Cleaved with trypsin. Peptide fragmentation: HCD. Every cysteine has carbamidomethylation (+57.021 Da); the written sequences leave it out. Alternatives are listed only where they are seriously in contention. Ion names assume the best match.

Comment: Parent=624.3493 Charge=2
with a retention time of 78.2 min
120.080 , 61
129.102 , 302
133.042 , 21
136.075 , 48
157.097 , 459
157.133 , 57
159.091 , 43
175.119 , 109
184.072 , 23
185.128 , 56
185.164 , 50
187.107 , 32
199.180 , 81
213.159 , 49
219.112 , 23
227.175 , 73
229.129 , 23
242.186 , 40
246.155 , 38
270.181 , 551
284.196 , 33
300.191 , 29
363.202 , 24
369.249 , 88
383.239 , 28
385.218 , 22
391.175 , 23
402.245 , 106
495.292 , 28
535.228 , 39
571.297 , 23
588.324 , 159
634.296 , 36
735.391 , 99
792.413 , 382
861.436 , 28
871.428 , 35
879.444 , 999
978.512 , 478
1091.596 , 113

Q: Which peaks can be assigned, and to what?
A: Imm-F at 120.08, a1 at 129.10, b1 at 157.10, Imm-W at 159.09, y1 at 175.12, LV-28 internal at 185.16, VS internal at 187.11, LV internal at 213.16, y2-17 at 229.13, a2 at 242.19, y2 at 246.16, b2 at 270.18, LVS internal at 300.19, b3 at 369.25, y4-17 at 385.22, GFW internal at 391.18, y4 at 402.25, b5-18 at 495.29, y5-17 at 571.30, y5 at 588.32, y6 at 735.39, y7 at 792.41, y8-18 at 861.44, y8 at 879.44, y9 at 978.51, y10 at 1091.60

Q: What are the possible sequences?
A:
  [Carbamyl]-LLVSGFWGVAR 99%

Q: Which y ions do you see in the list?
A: y1, y2, y4, y5, y6, y7, y8, y9 and y10.

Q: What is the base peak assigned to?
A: The peak at m/z 879.444 is the ion y8, which here means the last 8 residues (SGFWGVAR), charge 1+.